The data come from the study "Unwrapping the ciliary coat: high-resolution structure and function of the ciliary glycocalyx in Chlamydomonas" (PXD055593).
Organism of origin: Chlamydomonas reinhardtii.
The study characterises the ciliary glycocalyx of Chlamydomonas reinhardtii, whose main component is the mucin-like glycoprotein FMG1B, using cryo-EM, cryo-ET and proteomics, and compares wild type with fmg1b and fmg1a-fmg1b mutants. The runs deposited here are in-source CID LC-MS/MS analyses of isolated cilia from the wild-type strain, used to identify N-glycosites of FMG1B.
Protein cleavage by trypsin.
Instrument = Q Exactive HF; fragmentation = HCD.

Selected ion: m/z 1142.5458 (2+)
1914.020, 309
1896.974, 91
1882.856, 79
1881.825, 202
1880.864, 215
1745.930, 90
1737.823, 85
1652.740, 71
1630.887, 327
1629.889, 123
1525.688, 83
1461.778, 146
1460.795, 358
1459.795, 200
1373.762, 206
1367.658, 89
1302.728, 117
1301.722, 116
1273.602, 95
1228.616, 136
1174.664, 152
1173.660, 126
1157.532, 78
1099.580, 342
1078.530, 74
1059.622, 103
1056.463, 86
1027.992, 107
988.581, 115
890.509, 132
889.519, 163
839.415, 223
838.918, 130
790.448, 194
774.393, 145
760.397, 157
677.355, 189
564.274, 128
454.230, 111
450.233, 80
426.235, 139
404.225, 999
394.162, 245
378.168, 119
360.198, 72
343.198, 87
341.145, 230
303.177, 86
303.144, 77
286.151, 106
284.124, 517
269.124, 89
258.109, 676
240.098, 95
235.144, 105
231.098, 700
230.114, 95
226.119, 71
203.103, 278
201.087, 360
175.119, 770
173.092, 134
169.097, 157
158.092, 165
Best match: TEYVDEYREPLEQLDTQR
Estimated probability: 99%
Alternative assignments: -
Mods: none
Monoisotopic mass: 2283.0655 Da
Precursor error: +5.0 ppm
Share of listed intensity explained: 40%
Bonds covered: 11 of 17
Protein match: Uncharacterized protein (CHLRE_11g467582v5, A0A2K3D7C7)
Residues: 138-155
Taxon: Chlamydomonas reinhardtii
Termini: one end was not made by the enzyme
Residues whose order the peaks leave open: T1-E2, V4-D5, Y7-R8, P10-E12, L14-D15
Peak assignments: 158.092 = y1-NH3, 175.119 = y1, 203.103 = a2, 231.098 = b2, 286.151 = y2-NH3, 303.177 = y2, 378.168 = int YVD, 394.162 = b3, 404.225 = y3, 760.397 = y6, 774.393 = y12 2+, 838.918 = y13 2+, 839.415 = y13 2+ isotope, 1056.463 = b8, 1099.580 = y9, 1228.616 = y10, 1652.740 = b13, 1880.864 = b15